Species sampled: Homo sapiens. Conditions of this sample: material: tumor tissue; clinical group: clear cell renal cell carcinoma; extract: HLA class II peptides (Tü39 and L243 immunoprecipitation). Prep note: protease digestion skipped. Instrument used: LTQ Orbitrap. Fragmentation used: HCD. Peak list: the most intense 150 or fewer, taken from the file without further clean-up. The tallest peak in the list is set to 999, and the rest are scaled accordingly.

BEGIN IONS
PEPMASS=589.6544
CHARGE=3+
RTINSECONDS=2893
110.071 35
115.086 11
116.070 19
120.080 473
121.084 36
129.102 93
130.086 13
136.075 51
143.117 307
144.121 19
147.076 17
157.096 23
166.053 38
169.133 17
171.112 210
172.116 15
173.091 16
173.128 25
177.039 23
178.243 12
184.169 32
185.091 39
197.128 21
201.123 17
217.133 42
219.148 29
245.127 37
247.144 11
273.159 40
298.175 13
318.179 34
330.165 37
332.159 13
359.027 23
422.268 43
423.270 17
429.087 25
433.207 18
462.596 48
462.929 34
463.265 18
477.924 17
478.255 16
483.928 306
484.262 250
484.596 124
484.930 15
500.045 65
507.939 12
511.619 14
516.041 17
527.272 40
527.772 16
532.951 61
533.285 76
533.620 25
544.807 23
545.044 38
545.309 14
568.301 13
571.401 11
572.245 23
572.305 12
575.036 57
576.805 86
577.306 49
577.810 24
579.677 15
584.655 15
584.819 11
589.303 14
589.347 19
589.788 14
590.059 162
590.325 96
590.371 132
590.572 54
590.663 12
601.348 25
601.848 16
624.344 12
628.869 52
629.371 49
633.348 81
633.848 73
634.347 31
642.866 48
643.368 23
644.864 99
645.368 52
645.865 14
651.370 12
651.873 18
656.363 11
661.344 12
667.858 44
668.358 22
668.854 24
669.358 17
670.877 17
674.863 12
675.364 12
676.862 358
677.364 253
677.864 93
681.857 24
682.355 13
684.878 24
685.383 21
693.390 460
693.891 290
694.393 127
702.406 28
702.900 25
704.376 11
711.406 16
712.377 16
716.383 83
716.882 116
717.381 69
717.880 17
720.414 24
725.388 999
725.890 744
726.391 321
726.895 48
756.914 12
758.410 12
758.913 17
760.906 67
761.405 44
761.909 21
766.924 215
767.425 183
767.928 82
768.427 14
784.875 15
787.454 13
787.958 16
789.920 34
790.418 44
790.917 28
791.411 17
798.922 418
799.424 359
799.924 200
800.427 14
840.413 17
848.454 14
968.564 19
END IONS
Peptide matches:
1. AVFPSIVGRPRHQGVM[Oxidation]	99%
Error: +0.2 ppm
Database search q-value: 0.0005
Neutral mass: 1765.941 Da
Residues the ladder does not order: G8-R9, P10-V15
Ions assigned:
| m/z | ion |
|---|---|
| 166.053 | y1+ |
| 840.413 | y7+ |
| 527.272 | y9++ |
| 576.805 | y10++ |
| 633.348 | y11++ |
| 676.862 | y12++ |
| 725.388 | y13++ |
| 483.928 | y13+++ |
| 798.922 | y14++ |
| 532.951 | y14+++ |
| 848.454 | y15++ |
| 171.112 | b2+ |
| 318.179 | b3+ |
| 201.123 | y2-CH4SO+ |
| 544.807 | y10-CH4SO++ |
| 601.348 | y11-CH4SO++ |
| 644.864 | y12-CH4SO++ |
| 667.858 | y12-H2O++ |
| 693.390 | y13-CH4SO++ |
| 716.383 | y13-H2O++ |
| 716.882 | y13-NH3++ |
| 766.924 | y14-CH4SO++ |
| 789.920 | y14-H2O++ |
| 143.117 | a2+ |
| 129.102 | int(VG-CO) |
| 157.096 | int(VG) |
| 185.091 | int(PS) |
| 217.133 | int(FP-CO) |
| 219.148 | int(VF-CO) |
| 245.127 | int(FP) |
| 247.144 | int(VF) |
| 298.175 | int(PSI) |
| 332.159 | int(FPS) |
| 675.364 | int(PRHQGV) |
| 110.071 | imm(H) |
| 120.080 | imm(F) |
| 121.084 | imm(F) M+1 |
| 144.121 | a2+ M+1 |
| 172.116 | b2+ M+1 |
| 484.262 | y13+++ M+1 |
| 484.596 | y13+++ M+2 |
| 484.930 | y13+++ M+3 |
| 527.772 | y9++ M+1 |
| 533.285 | y14+++ M+1 |
| 533.620 | y14+++ M+2 |
| 545.309 | y10-CH4SO++ M+1 |
| 577.306 | y10++ M+1 |
| 577.810 | y10++ M+2 |
| 601.848 | y11-CH4SO++ M+1 |
| 633.848 | y11++ M+1 |
| 634.347 | y11++ M+2 |
| 645.368 | y12-CH4SO++ M+1 |
| 645.865 | y12-CH4SO++ M+2 |
| 668.358 | y12-H2O++ M+1 |
| 668.854 | y12-H2O++ M+2 |
| 669.358 | y12-H2O++ M+3 |
| 677.364 | y12++ M+1 |
| 677.864 | y12++ M+2 |
| 693.891 | y13-CH4SO++ M+1 |
| 694.393 | y13-CH4SO++ M+2 |
| 717.381 | y13-NH3++ M+1 |
| 717.880 | y13-NH3++ M+2 |
| 725.890 | y13++ M+1 |
| 726.391 | y13++ M+2 |
| 726.895 | y13++ M+3 |
| 767.425 | y14-CH4SO++ M+1 |
| 767.928 | y14-CH4SO++ M+2 |
| 768.427 | y14-CH4SO++ M+3 |
| 790.418 | y14-H2O++ M+1 |
| 790.917 | y14-H2O++ M+2 |
| 799.424 | y14++ M+1 |
| 799.924 | y14++ M+2 |
| 800.427 | y14++ M+3 |